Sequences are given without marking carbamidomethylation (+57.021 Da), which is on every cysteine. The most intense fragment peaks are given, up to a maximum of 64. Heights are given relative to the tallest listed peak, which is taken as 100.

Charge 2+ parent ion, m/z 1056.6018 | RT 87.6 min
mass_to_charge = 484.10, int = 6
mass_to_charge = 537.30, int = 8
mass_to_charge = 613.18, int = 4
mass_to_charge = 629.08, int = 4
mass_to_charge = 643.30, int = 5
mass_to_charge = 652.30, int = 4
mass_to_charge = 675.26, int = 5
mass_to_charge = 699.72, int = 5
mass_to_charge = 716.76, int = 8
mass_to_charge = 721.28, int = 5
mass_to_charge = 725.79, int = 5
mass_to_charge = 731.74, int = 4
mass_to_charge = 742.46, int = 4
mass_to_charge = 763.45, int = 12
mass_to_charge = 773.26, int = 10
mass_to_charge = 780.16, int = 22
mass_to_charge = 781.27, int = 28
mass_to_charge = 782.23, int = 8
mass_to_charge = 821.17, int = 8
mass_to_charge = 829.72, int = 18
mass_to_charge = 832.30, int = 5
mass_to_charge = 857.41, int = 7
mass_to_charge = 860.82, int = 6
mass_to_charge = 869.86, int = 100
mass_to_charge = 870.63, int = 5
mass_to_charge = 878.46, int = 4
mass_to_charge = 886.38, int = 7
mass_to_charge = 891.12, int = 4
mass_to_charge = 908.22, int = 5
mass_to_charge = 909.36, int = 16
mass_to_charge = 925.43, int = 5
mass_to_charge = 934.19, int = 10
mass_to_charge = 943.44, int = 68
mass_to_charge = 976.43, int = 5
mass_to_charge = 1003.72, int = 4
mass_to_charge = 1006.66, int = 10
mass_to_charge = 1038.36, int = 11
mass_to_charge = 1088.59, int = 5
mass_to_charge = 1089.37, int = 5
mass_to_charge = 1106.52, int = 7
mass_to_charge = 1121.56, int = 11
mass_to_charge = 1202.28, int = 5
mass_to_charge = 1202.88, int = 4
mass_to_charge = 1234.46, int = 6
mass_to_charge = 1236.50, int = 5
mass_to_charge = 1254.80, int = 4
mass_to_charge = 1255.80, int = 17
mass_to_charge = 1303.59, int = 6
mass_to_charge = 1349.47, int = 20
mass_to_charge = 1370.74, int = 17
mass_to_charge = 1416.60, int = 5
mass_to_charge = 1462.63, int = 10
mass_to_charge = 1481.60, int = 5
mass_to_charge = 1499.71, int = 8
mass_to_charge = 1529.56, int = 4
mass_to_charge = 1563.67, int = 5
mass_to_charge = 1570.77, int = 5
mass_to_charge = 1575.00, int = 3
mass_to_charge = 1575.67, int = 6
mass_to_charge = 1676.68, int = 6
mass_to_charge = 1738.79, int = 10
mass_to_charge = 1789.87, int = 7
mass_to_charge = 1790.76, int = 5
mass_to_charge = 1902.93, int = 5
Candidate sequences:
1. IIFPAAEDK(+6.02)DQDLITIIGK(+6.02) [99%]
Modified residues: a heavy SILAC label on K9 and a heavy SILAC label on K19 | Molecular formula: C84[13C]12H158N22O30 | Monoisotopic mass: 2111.1917 Da | Error: -1.2 ppm | Matched intensity: 57% | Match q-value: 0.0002 | Protein's organism: Mus musculus | Neutral mass: 2111.189 Da
Fragment assignments:
y5	537.30
b6	613.18
b7	742.46
y7	763.45
b8	857.41
y16 2+	869.86
y8	878.46
y17 2+	943.44
y9	1006.66
b10-H2O	1088.59
b10	1106.52
y10	1121.56
b11	1234.46
y11	1255.80
b12	1349.47
y12	1370.74
b13	1462.63
y13	1499.71
y14	1570.77
b14	1575.67
b15	1676.68
y16	1738.79
b16	1789.87
b16 isotope	1790.76
b17	1902.93

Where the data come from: Source species: Mus musculus. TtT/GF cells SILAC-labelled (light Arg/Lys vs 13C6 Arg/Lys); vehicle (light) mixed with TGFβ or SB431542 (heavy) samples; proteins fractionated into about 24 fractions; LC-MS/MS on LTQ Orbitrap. Sample details: strain: TtT/GF; material: cultured cells; silac mix: vehicle (light) and TGFβ (heavy); fraction: fraction 3. Proteins were subjected to digestion with trypsin. Note that the instrument was LTQ Orbitrap. Fragment masses are of low resolution, good to about 0.5 m/z.